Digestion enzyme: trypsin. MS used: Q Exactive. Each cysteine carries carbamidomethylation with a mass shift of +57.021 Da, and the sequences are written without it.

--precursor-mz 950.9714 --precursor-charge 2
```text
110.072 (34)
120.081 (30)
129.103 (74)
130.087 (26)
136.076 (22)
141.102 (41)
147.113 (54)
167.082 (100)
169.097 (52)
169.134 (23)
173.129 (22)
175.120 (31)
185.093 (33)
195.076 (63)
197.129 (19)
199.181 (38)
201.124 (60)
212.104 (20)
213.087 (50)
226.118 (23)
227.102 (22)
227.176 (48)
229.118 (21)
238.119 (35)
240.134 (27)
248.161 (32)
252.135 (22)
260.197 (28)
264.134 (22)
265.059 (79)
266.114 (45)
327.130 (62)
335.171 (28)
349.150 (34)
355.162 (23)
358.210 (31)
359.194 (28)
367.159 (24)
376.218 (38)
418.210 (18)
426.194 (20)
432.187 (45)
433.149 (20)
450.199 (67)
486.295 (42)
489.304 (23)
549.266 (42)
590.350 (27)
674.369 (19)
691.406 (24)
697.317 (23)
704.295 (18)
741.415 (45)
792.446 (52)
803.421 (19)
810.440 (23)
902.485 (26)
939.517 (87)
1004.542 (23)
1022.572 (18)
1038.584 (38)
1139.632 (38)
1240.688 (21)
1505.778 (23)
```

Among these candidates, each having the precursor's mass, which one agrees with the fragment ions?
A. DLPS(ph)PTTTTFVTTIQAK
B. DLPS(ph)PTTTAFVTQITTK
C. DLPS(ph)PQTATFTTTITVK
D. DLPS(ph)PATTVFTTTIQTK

Choose D, DLPS(ph)PATTVFTTTIQTK.

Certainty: 99%
Identified fragments:
mz,ion
120.081,F immonium
129.103,y1-H2O
130.087,y1-NH3
147.113,y1
201.124,a2
229.118,b2
248.161,y2
358.210,y3-H2O
359.194,y3-NH3
376.218,y3
433.149,internal-PS(ph)PA
489.304,y4
590.350,y5
674.369,y6-NH3
691.406,y6
792.446,y7
939.517,y8
1038.584,y9
1139.632,y10
1240.688,y11